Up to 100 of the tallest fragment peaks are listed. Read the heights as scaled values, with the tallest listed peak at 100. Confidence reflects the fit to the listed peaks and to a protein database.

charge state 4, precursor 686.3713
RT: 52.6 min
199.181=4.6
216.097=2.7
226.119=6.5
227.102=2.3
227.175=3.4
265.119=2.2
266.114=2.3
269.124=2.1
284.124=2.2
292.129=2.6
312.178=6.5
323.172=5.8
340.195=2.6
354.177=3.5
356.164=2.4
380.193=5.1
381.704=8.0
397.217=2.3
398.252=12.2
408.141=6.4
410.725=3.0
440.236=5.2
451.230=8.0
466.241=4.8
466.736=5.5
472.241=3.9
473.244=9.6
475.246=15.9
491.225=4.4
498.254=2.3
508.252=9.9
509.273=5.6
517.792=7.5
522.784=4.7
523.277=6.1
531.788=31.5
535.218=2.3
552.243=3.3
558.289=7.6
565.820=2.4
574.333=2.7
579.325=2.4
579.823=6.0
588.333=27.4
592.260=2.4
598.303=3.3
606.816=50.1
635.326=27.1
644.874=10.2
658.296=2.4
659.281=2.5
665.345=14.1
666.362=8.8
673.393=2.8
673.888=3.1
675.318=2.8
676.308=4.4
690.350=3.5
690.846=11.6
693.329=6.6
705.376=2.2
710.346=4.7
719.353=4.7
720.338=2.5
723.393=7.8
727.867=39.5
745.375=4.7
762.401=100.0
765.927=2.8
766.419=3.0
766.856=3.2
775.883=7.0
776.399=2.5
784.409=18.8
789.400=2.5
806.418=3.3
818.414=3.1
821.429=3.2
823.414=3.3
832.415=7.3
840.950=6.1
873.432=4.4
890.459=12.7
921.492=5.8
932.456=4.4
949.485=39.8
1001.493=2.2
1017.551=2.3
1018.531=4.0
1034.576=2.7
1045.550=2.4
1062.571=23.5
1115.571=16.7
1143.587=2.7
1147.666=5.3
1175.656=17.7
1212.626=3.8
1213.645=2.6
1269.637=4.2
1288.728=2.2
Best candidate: GALRPGNGPEILLGQGPPQQPPQQHR
Confidence: firm, 99%
Modified residues: none
Precursor mass error: +3.2 ppm
Cleavages seen: 16 of 25
Observed mass: 2741.456 Da
Peak annotations:
762.401	y6
606.816	y10++
949.485	b10
727.867	y13++
531.788	b11++
588.333	b12++
635.326	y11++
1062.571	b11
784.409	y14++
1175.656	b12
1115.571	y9
475.246	b10++
665.345	y5
890.459	y7
398.252	b4
690.846	y12-NH3++
644.874	b13++
666.362	b7
381.704	y6++
451.230	int PPQQ
723.393	b8
558.289	y9++
226.119	int PQ
312.178	y2
840.950	y15++
523.277	y14+++
579.823	b12-NH3++
323.172	int PPQ
921.492	a10
466.736	b10-NH3++
1147.666	a12
440.236	y3
380.193	int QGPP
466.241	b10-H2O++
522.784	b11-H2O++
719.353	y13-NH3++
745.375	y6-NH3
199.181	int IL-CO
873.432	y7-NH3
932.456	b10-NH3
1269.637	y11
1212.626	y10
354.177	int PQQ
227.175	int IL
598.303	y10-NH3++
552.243	int PGNGPE
410.725	b9++
765.927	b16++
1034.576	a11
1045.550	b11-NH3
579.325	b12-H2O++
266.114	int GPE-H2O
227.102	int PE
284.124	int GPE
1288.728	b13
1001.493	y8-NH3
705.376	b8-H2O
269.124	int PGN

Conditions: The sample derives from Homo sapiens. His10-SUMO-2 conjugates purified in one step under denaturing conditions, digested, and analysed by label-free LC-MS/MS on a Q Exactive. Proteins were digested with trypsin. These are HCD spectra.